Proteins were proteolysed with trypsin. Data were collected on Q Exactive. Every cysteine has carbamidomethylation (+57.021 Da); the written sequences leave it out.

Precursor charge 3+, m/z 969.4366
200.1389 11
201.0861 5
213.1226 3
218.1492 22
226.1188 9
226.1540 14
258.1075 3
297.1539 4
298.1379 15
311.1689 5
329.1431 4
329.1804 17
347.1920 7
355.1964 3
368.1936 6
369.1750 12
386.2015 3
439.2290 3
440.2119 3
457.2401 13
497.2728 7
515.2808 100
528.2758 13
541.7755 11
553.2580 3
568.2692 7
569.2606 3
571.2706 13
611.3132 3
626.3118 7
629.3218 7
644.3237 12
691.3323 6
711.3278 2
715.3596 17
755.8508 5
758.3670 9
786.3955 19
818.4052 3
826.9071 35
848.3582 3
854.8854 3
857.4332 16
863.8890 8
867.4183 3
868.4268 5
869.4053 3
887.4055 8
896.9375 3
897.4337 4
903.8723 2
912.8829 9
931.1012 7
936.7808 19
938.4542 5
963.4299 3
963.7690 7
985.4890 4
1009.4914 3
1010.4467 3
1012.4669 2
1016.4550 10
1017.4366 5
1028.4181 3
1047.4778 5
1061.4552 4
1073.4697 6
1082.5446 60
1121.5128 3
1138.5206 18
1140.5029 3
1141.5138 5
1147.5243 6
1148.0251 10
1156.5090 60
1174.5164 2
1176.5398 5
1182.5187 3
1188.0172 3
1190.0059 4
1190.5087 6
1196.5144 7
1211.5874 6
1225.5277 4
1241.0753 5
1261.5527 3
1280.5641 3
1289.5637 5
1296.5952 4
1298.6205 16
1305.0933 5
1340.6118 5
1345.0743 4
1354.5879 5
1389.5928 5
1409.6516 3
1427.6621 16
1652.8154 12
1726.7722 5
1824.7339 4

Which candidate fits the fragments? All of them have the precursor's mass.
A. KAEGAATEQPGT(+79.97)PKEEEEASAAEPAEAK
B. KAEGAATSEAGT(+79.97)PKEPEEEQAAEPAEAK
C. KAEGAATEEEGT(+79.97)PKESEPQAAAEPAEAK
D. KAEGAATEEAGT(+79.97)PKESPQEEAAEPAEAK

C, sequence KAEGAATEEEGT(+79.97)PKESEPQAAAEPAEAK.

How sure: high, 99%
Peak labels: [(200.1389, "b2"), (201.0861, "int AE"), (218.1492, "y2"), (226.1188, "int PQ"), (226.1540, "int PK"), (258.1075, "int AEG"), (297.1539, "int PQA"), (298.1379, "int AEP"), (311.1689, "b3-H2O"), (329.1431, "int AEGA"), (329.1804, "b3"), (347.1920, "y3"), (355.1964, "int PKE"), (368.1936, "b4-H2O"), (369.1750, "b4-NH3"), (386.2015, "b4"), (439.2290, "b5-H2O"), (440.2119, "b5-NH3"), (457.2401, "b5"), (497.2728, "y5-H2O"), (515.2808, "y5"), (528.2758, "b6"), (541.7755, "y11(2+)"), (568.2692, "int PQAAAE"), (571.2706, "int PKESE"), (611.3132, "b7-H2O"), (626.3118, "y6-H2O"), (629.3218, "b7"), (644.3237, "y6"), (691.3323, "b14-H3PO4(2+)"), (715.3596, "y7"), (755.8508, "b15-H3PO4(2+)"), (758.3670, "b8"), (786.3955, "y8"), (826.9071, "y16(2+)"), (848.3582, "b16(2+)"), (857.4332, "y9"), (863.8890, "b17-H3PO4(2+)"), (868.4268, "y17-H3PO4(2+)"), (869.4053, "b9-H2O"), (887.4055, "b9"), (896.9375, "y18-H3PO4(2+)"), (897.4337, "y18-H3PO4(2+) isotope"), (903.8723, "b17-H2O(2+)"), (912.8829, "b17(2+)"), (936.7808, "precursor-H3PO4(3+)"), (963.4299, "precursor-H2O(3+)"), (963.7690, "precursor-NH3(3+)"), (985.4890, "y10"), (1010.4467, "y19(2+)"), (1016.4550, "b10"), (1047.4778, "b21-H3PO4(2+)"), (1073.4697, "b11"), (1082.5446, "y11"), (1147.5243, "b23-H3PO4(2+)"), (1148.0251, "b23-H3PO4(2+) isotope"), (1156.5090, "b12-H3PO4"), (1176.5398, "y23-H3PO4(2+)"), (1190.0059, "y22(2+)"), (1190.5087, "y22(2+) isotope"), (1196.5144, "b23(2+)"), (1211.5874, "y12"), (1225.5277, "y23(2+)"), (1280.5641, "b25(2+)"), (1289.5637, "y25(2+)"), (1298.6205, "y13"), (1305.0933, "y26-H3PO4(2+)"), (1340.6118, "y27-H3PO4(2+)"), (1345.0743, "b26(2+)"), (1389.5928, "y27(2+)"), (1409.6516, "y14-H2O"), (1427.6621, "y14"), (1652.8154, "y16"), (1726.7722, "b17-H3PO4"), (1824.7339, "b17")]